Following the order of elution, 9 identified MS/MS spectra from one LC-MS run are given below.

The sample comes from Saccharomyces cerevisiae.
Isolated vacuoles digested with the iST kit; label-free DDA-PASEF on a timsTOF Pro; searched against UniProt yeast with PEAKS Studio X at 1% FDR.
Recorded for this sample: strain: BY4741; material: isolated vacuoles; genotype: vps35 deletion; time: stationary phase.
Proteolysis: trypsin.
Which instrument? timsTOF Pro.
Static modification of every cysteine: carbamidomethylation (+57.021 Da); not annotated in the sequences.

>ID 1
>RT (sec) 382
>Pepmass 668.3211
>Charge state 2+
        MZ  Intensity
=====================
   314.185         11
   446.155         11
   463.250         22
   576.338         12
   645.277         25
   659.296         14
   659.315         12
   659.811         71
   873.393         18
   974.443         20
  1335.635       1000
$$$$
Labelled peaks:
mz,ion
463.250,y4
576.338,y5 +L
314.185,b3 +KAN
645.277,b6 +DSE
873.393,b8 +DL
974.443,b9 +T
659.315,p-H2O++
659.811,p-NH3++
1335.635,p
Interpretation: KANDSEDLTTNK [0.90]

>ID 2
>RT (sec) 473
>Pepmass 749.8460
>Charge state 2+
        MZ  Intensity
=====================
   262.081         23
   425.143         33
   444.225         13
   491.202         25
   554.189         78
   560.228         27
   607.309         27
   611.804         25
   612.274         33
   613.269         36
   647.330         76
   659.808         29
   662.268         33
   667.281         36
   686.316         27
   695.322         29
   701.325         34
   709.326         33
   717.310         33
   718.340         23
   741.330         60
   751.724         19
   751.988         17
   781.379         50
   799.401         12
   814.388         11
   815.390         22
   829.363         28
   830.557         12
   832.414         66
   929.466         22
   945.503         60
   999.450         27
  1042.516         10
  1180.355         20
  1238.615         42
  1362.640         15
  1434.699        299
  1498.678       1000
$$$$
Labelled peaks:
mz,ion
647.330,y5
832.414,y7 +NA
945.503,y8 +L
262.081,b2 +M[Oxidation]N
425.143,b3 +Y
554.189,b4 +E
667.281,b5 +L
612.274,b10++
815.390,y7-NH3
741.330,p-NH3++
1498.678,p
Interpretation: M[Oxidation]NYELNANKEEK [0.99]

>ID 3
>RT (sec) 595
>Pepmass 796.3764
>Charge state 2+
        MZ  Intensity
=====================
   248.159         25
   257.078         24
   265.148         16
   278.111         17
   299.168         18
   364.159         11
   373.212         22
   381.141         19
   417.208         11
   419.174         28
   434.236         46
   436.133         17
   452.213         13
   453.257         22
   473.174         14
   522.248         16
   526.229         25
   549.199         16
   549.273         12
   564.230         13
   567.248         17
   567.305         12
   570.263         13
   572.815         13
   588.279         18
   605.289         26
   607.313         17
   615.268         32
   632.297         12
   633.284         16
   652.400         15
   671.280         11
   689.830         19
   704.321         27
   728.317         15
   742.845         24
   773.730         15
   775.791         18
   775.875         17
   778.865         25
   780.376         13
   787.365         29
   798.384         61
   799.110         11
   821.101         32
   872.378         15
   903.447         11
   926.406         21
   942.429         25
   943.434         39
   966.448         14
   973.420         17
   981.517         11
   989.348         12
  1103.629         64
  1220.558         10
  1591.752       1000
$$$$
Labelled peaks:
mz,ion
373.212,y3 +PTR
567.305,y5 +GH
942.429,y8 +PDY
522.248,y9++ +T
704.321,y12++ +NYS
299.168,b3 +LAN
549.273,b5 +YS
632.297,b6-H2O
633.284,b6-NH3
787.365,p-H2O++
1591.752,p
Interpretation: LANYSTPDYGHPTR [0.90]

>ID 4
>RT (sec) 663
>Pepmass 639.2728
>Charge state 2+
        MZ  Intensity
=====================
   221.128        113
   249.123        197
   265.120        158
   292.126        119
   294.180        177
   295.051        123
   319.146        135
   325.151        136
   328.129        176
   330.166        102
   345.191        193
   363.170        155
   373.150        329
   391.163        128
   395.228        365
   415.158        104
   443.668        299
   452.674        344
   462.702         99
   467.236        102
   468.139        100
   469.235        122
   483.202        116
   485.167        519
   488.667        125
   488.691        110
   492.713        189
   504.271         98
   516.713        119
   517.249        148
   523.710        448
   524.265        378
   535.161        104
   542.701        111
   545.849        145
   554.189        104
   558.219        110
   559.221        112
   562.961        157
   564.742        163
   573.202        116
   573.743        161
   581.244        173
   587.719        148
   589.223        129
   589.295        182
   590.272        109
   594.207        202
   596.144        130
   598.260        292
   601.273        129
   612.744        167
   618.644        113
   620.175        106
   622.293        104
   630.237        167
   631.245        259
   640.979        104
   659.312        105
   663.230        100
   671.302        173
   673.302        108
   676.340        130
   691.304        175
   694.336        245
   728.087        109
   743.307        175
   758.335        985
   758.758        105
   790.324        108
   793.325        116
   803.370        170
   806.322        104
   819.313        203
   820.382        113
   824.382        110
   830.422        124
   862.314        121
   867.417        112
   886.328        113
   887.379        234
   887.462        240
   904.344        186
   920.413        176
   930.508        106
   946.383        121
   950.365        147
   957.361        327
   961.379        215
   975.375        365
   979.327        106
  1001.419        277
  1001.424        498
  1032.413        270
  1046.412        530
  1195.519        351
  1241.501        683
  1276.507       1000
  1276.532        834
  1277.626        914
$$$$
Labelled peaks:
mz,ion
294.180,y2 +FK
395.228,y3 +T
524.265,y4 +E
671.302,y5 +M[Oxidation]
758.335,y6 +S
887.379,y7 +E
1001.424,y8 +N
391.163,b3 +EFN
694.336,y6-CH4SO
373.150,b3-H2O
589.223,b5-H2O
819.313,b7-CH4SO
249.123,a2
363.170,a3
Interpretation: EFNESM[Oxidation]ETFK [0.99]

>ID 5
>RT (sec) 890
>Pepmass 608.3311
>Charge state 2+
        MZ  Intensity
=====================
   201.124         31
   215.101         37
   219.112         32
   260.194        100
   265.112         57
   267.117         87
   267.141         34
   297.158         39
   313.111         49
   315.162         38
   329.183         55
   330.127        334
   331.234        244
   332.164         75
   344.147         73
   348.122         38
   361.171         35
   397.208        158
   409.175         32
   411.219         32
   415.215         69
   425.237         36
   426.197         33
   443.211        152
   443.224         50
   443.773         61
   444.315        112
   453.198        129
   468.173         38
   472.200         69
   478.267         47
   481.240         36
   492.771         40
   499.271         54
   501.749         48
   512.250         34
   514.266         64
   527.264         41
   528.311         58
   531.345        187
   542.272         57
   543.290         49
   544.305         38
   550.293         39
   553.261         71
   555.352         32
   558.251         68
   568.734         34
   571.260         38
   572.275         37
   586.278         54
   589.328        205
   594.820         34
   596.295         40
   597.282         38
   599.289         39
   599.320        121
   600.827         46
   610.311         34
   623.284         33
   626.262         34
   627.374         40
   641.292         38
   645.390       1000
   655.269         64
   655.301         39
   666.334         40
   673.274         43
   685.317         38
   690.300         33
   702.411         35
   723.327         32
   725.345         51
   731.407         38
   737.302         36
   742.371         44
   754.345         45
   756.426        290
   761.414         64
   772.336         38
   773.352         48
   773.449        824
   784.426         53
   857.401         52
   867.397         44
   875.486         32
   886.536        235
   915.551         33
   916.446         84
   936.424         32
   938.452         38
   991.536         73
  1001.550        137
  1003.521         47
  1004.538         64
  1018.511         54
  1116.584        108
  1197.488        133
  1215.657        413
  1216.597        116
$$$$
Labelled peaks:
mz,ion
260.194,y2 +LK
331.234,y3 +A
444.315,y4 +I
531.345,y5 +S
645.390,y6 +N
773.449,y7 +Q
886.536,y8 +L
443.773,y8++
1001.550,y9 +D
1116.584,y10 +D
215.101,b2 +VD
330.127,b3 +D
443.211,b4 +L
571.260,b5 +Q
685.317,b6 +N
772.336,b7 +S
627.374,y6-H2O
756.426,y7-NH3
492.771,y9-NH3++
550.293,y10-NH3++
553.261,b5-H2O
754.345,b7-H2O
938.452,b9-H2O
415.215,a4
599.320,p-H2O++
1215.657,p
201.124,SI internal
315.162,NSI internal
443.224,LQNS internal
472.200,DDLQ internal
Interpretation: VDDLQNSIALK [0.99]

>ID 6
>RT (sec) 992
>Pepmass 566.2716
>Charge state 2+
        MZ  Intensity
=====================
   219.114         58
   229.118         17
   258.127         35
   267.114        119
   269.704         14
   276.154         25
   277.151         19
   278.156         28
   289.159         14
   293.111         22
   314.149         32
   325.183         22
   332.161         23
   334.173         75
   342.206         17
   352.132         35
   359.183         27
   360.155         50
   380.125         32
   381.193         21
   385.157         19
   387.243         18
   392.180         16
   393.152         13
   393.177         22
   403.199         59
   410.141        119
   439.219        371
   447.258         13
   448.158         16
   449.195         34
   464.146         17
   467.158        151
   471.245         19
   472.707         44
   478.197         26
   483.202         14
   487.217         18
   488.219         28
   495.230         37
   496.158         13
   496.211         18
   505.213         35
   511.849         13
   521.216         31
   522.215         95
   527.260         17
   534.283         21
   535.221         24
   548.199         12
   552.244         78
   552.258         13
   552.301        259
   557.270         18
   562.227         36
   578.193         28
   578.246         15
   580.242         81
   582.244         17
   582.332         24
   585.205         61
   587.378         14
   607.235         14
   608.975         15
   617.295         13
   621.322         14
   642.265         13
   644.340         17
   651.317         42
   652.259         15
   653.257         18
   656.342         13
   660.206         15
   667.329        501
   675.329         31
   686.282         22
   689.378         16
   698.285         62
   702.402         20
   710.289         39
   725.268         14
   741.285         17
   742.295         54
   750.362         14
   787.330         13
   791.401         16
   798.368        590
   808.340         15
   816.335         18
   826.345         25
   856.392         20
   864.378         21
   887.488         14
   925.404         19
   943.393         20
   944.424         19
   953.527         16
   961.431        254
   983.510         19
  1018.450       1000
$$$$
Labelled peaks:
mz,ion
276.154,y2 +EK
439.219,y3 +Y
552.301,y4 +L
667.329,y5 +D
798.368,y6 +M
961.431,y7 +Y
1018.450,y8 +G
334.173,b3 +IGY
580.242,b5 +MD
856.392,b7 +LY
472.707,y7-NH3++
562.227,b5-H2O
552.244,a5
557.270,p-H2O++
229.118,DL internal
277.151,LY internal
293.111,YE internal
352.132,GYM internal
360.155,MDL internal
392.180,DLY internal
467.158,GYMD internal
Interpretation: IGYMDLYEK [0.99]

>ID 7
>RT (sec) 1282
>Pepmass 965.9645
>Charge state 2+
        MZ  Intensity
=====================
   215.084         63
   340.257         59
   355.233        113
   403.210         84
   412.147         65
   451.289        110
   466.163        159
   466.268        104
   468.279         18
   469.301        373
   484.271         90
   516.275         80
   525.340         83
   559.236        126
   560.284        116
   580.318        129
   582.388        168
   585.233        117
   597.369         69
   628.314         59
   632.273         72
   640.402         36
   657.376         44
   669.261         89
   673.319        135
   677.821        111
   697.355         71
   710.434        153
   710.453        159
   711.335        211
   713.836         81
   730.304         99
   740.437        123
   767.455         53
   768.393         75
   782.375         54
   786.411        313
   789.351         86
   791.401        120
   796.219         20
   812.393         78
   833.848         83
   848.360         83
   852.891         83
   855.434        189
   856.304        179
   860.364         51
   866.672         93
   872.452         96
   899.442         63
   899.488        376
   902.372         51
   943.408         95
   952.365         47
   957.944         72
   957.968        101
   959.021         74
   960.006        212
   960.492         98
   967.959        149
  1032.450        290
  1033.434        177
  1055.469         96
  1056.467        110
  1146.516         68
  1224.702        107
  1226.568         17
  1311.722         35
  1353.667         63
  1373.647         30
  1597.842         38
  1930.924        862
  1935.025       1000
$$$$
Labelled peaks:
mz,ion
403.210,y3 +NNR
632.273,y5 +ND
848.360,y7 +SE
1032.450,y9 +PS
1373.647,y12 +DLL
852.891,y15++ +EMA
673.319,b6
786.411,b7 +L
899.488,b8 +L
713.836,y13-H2O++
768.393,b7-H2O
Interpretation: LLEMADLLPSSENDNNR [0.99]

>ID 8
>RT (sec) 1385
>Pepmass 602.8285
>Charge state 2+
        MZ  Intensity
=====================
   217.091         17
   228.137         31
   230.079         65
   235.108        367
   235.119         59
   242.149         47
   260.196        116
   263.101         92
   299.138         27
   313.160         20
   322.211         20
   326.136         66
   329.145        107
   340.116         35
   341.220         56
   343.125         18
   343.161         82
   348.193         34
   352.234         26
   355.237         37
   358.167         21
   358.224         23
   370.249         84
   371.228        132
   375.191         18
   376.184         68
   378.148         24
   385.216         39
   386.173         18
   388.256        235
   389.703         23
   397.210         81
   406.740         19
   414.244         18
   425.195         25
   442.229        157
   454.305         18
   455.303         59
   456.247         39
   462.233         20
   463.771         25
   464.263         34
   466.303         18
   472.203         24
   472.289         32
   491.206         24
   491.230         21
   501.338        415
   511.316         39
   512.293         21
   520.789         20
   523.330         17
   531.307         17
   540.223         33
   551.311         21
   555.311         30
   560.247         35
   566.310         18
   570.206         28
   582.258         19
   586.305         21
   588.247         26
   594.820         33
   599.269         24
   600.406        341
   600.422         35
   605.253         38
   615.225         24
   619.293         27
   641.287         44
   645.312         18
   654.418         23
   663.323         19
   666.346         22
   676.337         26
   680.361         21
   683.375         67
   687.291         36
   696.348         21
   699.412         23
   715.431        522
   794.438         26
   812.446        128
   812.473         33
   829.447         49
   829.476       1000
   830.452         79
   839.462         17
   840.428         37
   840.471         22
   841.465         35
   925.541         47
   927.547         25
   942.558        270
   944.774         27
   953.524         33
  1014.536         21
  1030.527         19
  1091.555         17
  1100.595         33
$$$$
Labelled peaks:
mz,ion
260.196,y2 +LK
388.256,y3 +Q
501.338,y4 +I
600.406,y5 +V
715.431,y6 +D
358.224,y6++
829.476,y7 +N
942.558,y8 +L
263.101,b2 +DF
376.184,b3 +L
605.253,b5 +ND
371.228,y3-NH3
812.446,y7-NH3
687.291,b6-NH3
235.108,a2
348.193,a3
242.149,IQ internal
329.145,NDV internal
343.161,LND internal
442.229,LNDV internal
456.247,DVIQ internal
Interpretation: DFLNDVIQLK [0.99]

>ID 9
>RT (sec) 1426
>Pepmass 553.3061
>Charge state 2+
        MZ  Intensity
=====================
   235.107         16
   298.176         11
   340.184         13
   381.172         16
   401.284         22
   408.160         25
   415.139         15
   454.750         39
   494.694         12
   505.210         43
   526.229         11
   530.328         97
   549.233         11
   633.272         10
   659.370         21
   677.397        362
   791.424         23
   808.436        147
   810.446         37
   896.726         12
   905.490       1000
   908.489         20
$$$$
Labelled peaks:
mz,ion
401.284,y3 +ILR
530.328,y4 +E
677.397,y5 +F
808.436,y6 +M
905.490,y7 +P
298.176,b3 +SLP
408.160,MFE internal
505.210,PMFE internal
Interpretation: SLPMFEILR [0.99]